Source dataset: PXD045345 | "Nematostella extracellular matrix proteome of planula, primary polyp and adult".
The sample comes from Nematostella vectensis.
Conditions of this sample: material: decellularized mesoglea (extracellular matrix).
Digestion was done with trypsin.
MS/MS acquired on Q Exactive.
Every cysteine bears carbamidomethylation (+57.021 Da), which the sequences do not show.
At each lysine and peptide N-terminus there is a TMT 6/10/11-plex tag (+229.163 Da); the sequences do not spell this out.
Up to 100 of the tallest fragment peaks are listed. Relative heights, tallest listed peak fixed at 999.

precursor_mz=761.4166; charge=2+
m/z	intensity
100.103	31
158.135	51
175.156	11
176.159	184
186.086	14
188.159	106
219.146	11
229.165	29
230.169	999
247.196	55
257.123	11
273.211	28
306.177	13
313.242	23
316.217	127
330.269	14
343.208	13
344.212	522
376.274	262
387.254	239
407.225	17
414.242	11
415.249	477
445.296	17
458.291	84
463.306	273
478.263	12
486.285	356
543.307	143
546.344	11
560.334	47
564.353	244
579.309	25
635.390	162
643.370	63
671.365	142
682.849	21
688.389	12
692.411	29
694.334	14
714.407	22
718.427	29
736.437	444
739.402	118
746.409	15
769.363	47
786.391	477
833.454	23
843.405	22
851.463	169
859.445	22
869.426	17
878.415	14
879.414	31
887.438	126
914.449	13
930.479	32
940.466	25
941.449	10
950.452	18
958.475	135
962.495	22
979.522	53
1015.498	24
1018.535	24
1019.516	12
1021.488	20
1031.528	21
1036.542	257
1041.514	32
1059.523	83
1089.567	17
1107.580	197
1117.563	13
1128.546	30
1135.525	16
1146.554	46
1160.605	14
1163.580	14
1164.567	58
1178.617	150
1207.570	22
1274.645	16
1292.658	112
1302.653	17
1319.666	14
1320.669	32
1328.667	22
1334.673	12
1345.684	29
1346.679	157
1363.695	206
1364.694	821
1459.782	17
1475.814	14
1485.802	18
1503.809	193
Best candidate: NAAGQDTATSK
Assignment confidence: 0.99
Mods: only the fixed ones
Chemical formula: C57[13C]8H110N16[15N]2O23
Theoretical neutral mass: 1520.8200 Da
Precursor mass error: -0.9 ppm
Bond coverage: 10 of 10
Marked peaks: 186.086 [int GQ], 230.169 [cleaved tag], 257.123 [int AGQ], 316.217 [a1+], 344.212 [b1+], 376.274 [y1+], 387.254 [a2+], 415.249 [b2+], 445.296 [y2-H2O+], 458.291 [a3+], 463.306 [y2+], 486.285 [b3+], 543.307 [b4+], 546.344 [y3-H2O+], 564.353 [y3+], 635.390 [y4+], 643.370 [a5+], 671.365 [b5+], 718.427 [y5-H2O+], 736.437 [y5+], 769.363 [b6-NH3+], 786.391 [b6+], 833.454 [y6-H2O+], 851.463 [y6+], 859.445 [a7+], 869.426 [b7-H2O+], 887.438 [b7+], 930.479 [a8+], 940.466 [b8-H2O+], 941.449 [b8-NH3+], 958.475 [b8+], 962.495 [y7-NH3+], 979.522 [y7+], 1018.535 [y8-H2O+], 1019.516 [y8-NH3+], 1031.528 [a9+], 1036.542 [y8+], 1041.514 [b9-H2O+], 1059.523 [b9+], 1089.567 [y9-H2O+], 1107.580 [y9+], 1128.546 [b10-H2O+], 1146.554 [b10+], 1160.605 [y10-H2O+], 1178.617 [y10+]